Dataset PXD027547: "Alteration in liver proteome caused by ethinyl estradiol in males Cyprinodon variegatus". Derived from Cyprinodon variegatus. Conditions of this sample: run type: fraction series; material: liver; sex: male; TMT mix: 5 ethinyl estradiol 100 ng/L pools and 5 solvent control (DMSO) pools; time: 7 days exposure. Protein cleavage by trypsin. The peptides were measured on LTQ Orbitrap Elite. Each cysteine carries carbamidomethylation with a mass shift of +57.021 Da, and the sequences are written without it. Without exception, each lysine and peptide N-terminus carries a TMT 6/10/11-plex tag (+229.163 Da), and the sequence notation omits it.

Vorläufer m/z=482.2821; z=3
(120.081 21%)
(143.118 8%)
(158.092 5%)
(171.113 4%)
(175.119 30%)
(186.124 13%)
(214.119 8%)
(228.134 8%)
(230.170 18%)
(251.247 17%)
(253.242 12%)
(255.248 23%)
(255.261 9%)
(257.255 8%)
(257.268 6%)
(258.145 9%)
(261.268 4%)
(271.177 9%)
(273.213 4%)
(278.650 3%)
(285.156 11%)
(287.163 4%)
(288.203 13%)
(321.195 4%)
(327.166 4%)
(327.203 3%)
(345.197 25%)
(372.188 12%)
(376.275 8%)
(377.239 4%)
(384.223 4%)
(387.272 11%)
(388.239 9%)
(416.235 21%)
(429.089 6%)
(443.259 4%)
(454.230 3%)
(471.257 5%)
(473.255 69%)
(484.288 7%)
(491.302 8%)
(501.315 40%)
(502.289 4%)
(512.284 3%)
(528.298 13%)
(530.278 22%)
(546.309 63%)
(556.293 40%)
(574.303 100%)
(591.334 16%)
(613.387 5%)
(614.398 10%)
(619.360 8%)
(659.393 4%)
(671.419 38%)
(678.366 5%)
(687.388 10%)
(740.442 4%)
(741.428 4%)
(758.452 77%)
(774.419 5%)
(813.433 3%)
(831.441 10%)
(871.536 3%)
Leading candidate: DAGTISGLNVLR
P(correct): 99%
Formula: C59[13C]4H110N17[15N]O20
Monoisotopic mass: 1443.8248 Da
Explained intensity: 75%
Cleavages seen: 11 of 11
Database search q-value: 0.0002
Residues the ladder does not order: none
Fragment matches:
(120.081 21%) <unassigned>
(143.118 8%) <GL-CO internal>
(158.092 5%) <y_1-NH3>
(171.113 4%) <GL internal>
(175.119 30%) <y_1>
(186.124 13%) <NV-CO internal>
(214.119 8%) <NV internal>
(228.134 8%) <LN internal>
(230.170 18%) <whole tag>
(251.247 17%) <unassigned>
(253.242 12%) <unassigned>
(255.248 23%) <unassigned>
(255.261 9%) <unassigned>
(257.255 8%) <unassigned>
(257.268 6%) <unassigned>
(258.145 9%) <ISG internal>
(261.268 4%) <unassigned>
(271.177 9%) <y_2-NH3>
(273.213 4%) <unassigned>
(278.650 3%) <unassigned>
(285.156 11%) <GLN internal>
(287.163 4%) <unassigned>
(288.203 13%) <y_2>
(321.195 4%) <unassigned>
(327.166 4%) <unassigned>
(327.203 3%) <LNV internal>
(345.197 25%) <b_1>
(372.188 12%) <SGLN internal>
(376.275 8%) <unassigned>
(377.239 4%) <unassigned>
(384.223 4%) <GLNV internal>
(387.272 11%) <y_3>
(388.239 9%) <a_2>
(416.235 21%) <b_2>
(429.089 6%) <unassigned>
(443.259 4%) <unassigned>
(454.230 3%) <unassigned>
(471.257 5%) <unassigned>
(473.255 69%) <b_3>
(484.288 7%) <y_4-NH3>
(491.302 8%) <unassigned>
(501.315 40%) <y_4>
(502.289 4%) <unassigned>
(512.284 3%) <unassigned>
(528.298 13%) <unassigned>
(530.278 22%) <unassigned>
(546.309 63%) <a_4>
(556.293 40%) <b_4-H2O>
(574.303 100%) <b_4>
(591.334 16%) <unassigned>
(613.387 5%) <unassigned>
(614.398 10%) <y_5>
(619.360 8%) <unassigned>
(659.393 4%) <a_5>
(671.419 38%) <y_6>
(678.366 5%) <unassigned>
(687.388 10%) <b_5>
(740.442 4%) <y_7-H2O>
(741.428 4%) <y_7-NH3>
(758.452 77%) <y_7>
(774.419 5%) <b_6>
(813.433 3%) <b_7-H2O>
(831.441 10%) <b_7>
(871.536 3%) <y_8>